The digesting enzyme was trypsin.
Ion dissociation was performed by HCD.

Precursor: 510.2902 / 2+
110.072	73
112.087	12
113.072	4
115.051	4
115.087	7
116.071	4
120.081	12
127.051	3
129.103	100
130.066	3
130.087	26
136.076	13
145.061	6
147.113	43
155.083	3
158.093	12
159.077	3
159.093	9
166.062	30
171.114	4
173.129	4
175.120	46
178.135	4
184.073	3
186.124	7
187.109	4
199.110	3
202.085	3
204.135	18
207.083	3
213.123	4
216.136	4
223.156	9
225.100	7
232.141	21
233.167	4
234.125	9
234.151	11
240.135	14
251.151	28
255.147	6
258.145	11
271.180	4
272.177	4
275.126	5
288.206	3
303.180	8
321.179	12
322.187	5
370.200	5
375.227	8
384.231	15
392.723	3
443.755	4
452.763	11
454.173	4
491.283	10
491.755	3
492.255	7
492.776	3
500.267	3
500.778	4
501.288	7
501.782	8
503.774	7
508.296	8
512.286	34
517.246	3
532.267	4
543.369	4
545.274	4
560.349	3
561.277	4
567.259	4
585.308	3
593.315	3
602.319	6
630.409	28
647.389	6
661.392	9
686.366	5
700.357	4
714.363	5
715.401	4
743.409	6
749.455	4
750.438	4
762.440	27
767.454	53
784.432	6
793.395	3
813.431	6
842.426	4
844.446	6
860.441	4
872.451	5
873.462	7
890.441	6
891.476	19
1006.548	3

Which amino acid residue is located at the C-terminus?
Residue: lysine (K).

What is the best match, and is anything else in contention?
KETGLGLSSK
ID confidence: 99%
Other candidates: none close

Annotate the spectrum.
129.103: y1-H2O | 147.113: y1 | 762.440: y8 | 130.087: y1-NH3 | 891.476: y9 | 240.135: b2-H2O | 321.179: y3 | 258.145: b2 | 491.283: y5 | 661.392: y7 | 501.782: parent-NH3 2+ | 501.288: parent-H2O 2+ | 873.462: b9 | 322.187: y7-H2O 2+ | 216.136: y2-H2O

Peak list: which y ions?
y1, y3, y5, y7, y8 and y9.